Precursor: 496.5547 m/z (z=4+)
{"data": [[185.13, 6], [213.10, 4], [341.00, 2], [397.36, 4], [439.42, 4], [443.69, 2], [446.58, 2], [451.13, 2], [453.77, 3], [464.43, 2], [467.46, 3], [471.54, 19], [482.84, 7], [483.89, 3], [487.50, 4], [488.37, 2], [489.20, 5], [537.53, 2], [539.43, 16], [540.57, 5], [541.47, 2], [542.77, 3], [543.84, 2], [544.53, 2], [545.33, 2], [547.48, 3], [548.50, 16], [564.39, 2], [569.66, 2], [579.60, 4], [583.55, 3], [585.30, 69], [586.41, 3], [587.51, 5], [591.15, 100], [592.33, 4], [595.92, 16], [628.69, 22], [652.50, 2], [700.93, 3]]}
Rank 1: VIQNKPIILNRAPTLHR [confident, 99%]
PTMs: none; Formula: C89H155N29O22; Calculated monoisotopic mass: 1982.1901 Da; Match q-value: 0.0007; Protein: DNA-directed RNA polymerase subunit beta' (rpoC, Q4A970); Location: 498-514; Species: Mesomycoplasma hyopneumoniae; Observed mass: 1982.190 Da; Stretches of unproven order: N4-K5, P6-I7, N10-R17
Explained peaks: a2 = 185.13, y8 2+ = 482.84, y9 2+ = 539.43, y14 3+ = 548.50, y15-H2O 3+ = 585.30, y15 3+ = 591.15, y10 2+ = 595.92, y16 3+ = 628.69, y12 2+ = 700.93

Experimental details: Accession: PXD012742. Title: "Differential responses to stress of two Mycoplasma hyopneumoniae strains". Species in the dataset: Mesomycoplasma hyopneumoniae J and Mesomycoplasma hyopneumoniae 7448. The study compares proteome responses to heat and oxidative stress between a pathogenic (7448) and a non-pathogenic (J) strain of Mycoplasma hyopneumoniae. Cultures of each strain were grown under control or stress conditions, with biological replicates each analysed twice by LC-MS/MS. The sample: strain: 7448; treatment: control (no stress). Enzymatic digestion was performed using trypsin. Acquisition details: instrument LTQ Orbitrap Elite, fragmentation CID. Fragment m/z values are accurate only to about 0.5.